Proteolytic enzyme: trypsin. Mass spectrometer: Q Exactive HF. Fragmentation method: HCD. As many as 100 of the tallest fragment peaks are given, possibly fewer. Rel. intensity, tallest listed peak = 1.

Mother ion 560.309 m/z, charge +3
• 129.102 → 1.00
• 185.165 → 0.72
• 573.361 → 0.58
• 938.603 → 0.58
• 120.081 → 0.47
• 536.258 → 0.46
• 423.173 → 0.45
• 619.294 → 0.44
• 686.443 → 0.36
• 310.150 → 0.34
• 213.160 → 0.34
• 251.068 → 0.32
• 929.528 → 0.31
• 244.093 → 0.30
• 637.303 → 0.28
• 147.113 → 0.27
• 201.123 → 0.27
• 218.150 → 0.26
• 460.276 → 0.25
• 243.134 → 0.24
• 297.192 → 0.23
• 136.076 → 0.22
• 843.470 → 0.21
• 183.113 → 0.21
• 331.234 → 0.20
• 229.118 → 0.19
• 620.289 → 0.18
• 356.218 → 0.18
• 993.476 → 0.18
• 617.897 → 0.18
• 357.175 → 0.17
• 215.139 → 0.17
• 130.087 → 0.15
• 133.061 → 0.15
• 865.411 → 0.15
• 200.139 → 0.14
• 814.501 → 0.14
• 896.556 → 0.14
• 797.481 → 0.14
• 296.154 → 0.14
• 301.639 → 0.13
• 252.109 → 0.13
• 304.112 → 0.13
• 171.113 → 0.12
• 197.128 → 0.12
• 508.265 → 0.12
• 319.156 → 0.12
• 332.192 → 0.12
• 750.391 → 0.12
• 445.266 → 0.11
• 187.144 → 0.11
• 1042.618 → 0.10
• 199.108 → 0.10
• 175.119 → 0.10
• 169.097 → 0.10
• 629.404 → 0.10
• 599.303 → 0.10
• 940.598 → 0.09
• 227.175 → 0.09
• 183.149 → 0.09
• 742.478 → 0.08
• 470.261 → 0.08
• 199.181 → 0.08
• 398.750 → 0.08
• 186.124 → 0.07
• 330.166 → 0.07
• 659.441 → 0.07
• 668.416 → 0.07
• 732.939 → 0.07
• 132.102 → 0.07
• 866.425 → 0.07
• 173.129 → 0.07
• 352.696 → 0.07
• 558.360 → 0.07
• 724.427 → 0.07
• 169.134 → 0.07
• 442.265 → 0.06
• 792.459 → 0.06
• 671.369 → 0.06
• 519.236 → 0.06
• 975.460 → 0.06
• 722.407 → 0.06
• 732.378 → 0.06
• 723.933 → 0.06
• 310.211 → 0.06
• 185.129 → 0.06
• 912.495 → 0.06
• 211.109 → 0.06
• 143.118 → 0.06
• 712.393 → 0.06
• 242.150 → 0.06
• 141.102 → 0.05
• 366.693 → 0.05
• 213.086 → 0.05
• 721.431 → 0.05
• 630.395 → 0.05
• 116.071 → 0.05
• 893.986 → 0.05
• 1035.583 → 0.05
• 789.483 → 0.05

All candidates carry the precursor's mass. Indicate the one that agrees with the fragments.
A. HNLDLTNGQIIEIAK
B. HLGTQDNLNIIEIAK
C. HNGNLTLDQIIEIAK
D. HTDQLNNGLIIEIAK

The answer is C. Tally of matched b and y ions: 10 for A, 7 for B, 17 for C and 7 for D.

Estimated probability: 0.99
Marked peaks:
* 147.113 = y1
* 218.150 = y2
* 331.234 = y3
* 460.276 = y4
* 573.361 = y5
* 686.443 = y6
* 814.501 = y7
* 929.528 = y8
* 1042.618 = y9
* 252.109 = b2
* 423.173 = b4
* 536.258 = b5
* 637.303 = b6
* 319.156 = b6^2
* 750.391 = b7
* 865.411 = b8
* 993.476 = b9
* 129.102 = y1-H2O
* 130.087 = y1-NH3
* 200.139 = y2-H2O
* 201.123 = y2-NH3
* 442.265 = y4-H2O
* 797.481 = y7-NH3
* 398.750 = y7-H2O^2
* 912.495 = y8-NH3
* 519.236 = b5-NH3
* 619.294 = b6-H2O
* 310.150 = b6-H2O^2
* 732.378 = b7-H2O
* 366.693 = b7-H2O^2
* 975.460 = b9-H2O
* 508.265 = a5
* 330.166 = internal-TLD
* 356.218 = internal-IIE
* 357.175 = internal-LDQ
* 470.261 = internal-LDQI